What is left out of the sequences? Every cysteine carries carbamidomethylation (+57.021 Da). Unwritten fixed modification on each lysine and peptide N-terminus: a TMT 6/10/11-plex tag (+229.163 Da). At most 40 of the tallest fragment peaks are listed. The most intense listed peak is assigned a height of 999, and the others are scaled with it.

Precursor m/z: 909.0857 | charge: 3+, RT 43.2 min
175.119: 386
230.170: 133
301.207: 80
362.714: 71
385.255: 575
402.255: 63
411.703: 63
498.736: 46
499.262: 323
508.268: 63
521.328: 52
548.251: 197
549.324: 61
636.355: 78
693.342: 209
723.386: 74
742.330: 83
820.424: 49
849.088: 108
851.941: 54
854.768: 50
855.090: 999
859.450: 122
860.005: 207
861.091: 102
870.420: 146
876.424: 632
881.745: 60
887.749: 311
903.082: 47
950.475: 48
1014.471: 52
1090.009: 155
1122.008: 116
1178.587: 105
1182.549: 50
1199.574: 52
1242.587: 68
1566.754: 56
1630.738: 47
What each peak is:
y1 +R: 175.119
y3 +PL: 385.255
y7++: 411.703
y10++ +SGE: 548.251
y14++: 742.330
b1 +A: 301.207
b2 +T: 402.255
b3 +F: 549.324
b4 +S: 636.355
b5 +S: 723.386
b6 +M[Oxidation]: 870.420
b8 +SG: 1014.471
b10 +LD: 1242.587
b14: 1630.738
y7-H3PO4++: 362.714
y10-H3PO4++: 499.262
y12-H3PO4: 1199.574
y14-H3PO4++: 693.342
b8-CH4SO: 950.475
b10-CH4SO: 1178.587
b14-CH4SO: 1566.754
b21-H3PO4++: 1122.008
a3: 521.328
prec-H3PO4+++: 876.424
prec-CH4SO+++: 887.749
prec-H2O+++: 903.082
intact tag: 230.170
Top candidate: ATFSSM[Oxidation]SGLDSVSDSGEGRGS[Phospho]PLR (almost certain, 98%)
Modified residues: oxidation on M6 and phosphorylation on S21 | Explained intensity: 67% | Backbone bonds with an ion: 12 of 23 | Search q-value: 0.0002 | Source protein: LIM domain only 7 (Lmo7, A0AAQ4VMW3) | Protein positions: 1000-1023 | Taxon: Mus musculus | Residues whose order the peaks leave open: S7-G8, L9-D10, S11-D14, S15-E17, G18-S21, P22-L23

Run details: This sample is of Mus musculus origin. Sample details: material: liver; extract: phosphopeptides (IMAC enrichment). Proteolysis: trypsin. MS instrument: Q Exactive Plus | fragmentation: HCD.